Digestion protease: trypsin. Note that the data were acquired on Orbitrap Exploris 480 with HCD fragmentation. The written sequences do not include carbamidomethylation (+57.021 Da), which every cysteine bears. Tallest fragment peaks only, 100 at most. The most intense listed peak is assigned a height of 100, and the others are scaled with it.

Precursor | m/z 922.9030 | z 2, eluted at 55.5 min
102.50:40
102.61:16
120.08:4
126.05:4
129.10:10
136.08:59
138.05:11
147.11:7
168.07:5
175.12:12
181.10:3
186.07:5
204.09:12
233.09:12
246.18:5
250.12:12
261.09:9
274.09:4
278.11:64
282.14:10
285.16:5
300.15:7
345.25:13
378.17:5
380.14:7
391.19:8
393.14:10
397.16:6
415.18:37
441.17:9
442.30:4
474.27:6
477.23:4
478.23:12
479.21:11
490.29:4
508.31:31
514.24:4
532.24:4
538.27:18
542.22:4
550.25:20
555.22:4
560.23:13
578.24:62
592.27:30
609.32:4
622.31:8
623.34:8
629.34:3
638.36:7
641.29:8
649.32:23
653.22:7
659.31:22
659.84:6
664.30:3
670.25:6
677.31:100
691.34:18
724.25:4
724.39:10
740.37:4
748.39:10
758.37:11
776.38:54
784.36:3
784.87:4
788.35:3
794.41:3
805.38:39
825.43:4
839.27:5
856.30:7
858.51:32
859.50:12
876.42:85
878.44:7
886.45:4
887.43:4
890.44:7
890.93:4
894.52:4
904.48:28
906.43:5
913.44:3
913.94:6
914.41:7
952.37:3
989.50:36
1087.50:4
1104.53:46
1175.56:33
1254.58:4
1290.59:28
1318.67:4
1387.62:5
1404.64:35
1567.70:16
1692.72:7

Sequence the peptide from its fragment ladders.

Precursor m/z = 922.9030, charge = 2+, neutral mass = 1843.791 Da.

The y ladder begins at 19.018 (water plus a proton) and is read from the C-terminus:
y1 175.12: +156.10 = R
y3 391.19: +216.07 = maybe D + T, or E + S; order not shown
y4 478.23: +87.04 = S
y5 592.27: +114.04 = N
y6 691.34: +99.07 = V
y7 805.38: +114.04 = N
y8 876.42: +71.04 = A
y9 989.50: +113.08 = L/I
y10 1104.53: +115.03 = D
y11 1175.56: +71.03 = A
y12 1290.59: +115.03 = D
y13 1404.64: +114.05 = N
y14 1567.70: +163.06 = Y
Taking the last y ion from MH+ leaves 277.10 = maybe N + Y; order not shown

b ladder from the N-terminus, baseline proton = 1.007:
b2 278.11: +277.10 = maybe N + Y; order not shown
b3 441.17: +163.06 = Y
b4 555.22: +114.05 = N
b5 670.25: +115.03 = D
b7 856.30: +186.05 = maybe A + D, or E + G; order not shown

Sequence with mass gaps: [277.10]YNDADLANVNS[216.07]R. Mass does not tell L from I, so L stands for either.

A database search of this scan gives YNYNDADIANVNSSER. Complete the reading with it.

Gap 277.10 -> YN (277.106)
Gap 216.07 -> SE (216.075)
Peptide mass: 1843.797 Da (calculated).

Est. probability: 0.99
Fragment annotation:
m/z 876.42: y8
m/z 278.11: b2
m/z 136.08: imm. Y
m/z 1104.53: y10
m/z 805.38: y7
m/z 415.18: DADI internal
m/z 989.50: y9
m/z 1404.64: y13
m/z 1175.56: y11
m/z 592.27: y5
m/z 1290.59: y12
m/z 691.34: y6
m/z 1567.70: y14
m/z 250.12: a2
m/z 175.12: y1
m/z 478.23: y4
m/z 393.14: YND internal
m/z 261.09: b2-NH3
m/z 441.17: b3
m/z 391.19: y3
m/z 653.22: b5-NH3
m/z 300.15: ADI internal
m/z 856.30: b7
m/z 670.25: b5
m/z 1387.62: y13-NH3
m/z 285.16: ANV internal
m/z 724.25: b6-NH3
m/z 555.22: b4
m/z 1087.50: y10-NH3
m/z 788.35: y7-NH3
m/z 784.36: y14(2+)
m/z 952.37: b8-NH3